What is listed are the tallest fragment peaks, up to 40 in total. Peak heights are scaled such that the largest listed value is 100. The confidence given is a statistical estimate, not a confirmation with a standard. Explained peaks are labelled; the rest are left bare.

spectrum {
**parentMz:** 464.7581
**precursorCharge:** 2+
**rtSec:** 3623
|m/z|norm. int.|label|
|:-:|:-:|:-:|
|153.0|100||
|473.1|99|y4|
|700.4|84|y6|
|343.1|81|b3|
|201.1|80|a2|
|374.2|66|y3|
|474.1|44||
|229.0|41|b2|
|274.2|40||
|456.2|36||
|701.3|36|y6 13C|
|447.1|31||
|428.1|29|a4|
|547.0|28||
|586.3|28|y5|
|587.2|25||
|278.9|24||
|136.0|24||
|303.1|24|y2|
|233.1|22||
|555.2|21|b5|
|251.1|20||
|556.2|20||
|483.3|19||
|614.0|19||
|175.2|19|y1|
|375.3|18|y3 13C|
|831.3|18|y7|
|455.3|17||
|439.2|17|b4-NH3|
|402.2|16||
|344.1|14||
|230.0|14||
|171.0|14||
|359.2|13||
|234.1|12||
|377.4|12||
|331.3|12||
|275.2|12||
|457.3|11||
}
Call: PMNIVAQR (prob. 0.99)
Precursor error: +6.1 ppm
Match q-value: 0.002
Taxon: Escherichia coli
Peptide ends: one end was not made by the enzyme
Order not fixed by the main ion series: none

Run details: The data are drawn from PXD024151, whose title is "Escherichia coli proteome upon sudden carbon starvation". This sample is of Escherichia coli origin. Experimental condition: material: cells. Protein cleavage by trypsin. Spectra were recorded on LTQ Orbitrap Elite using CID fragmentation. The fragment scans are low resolution (about ±0.5 m/z).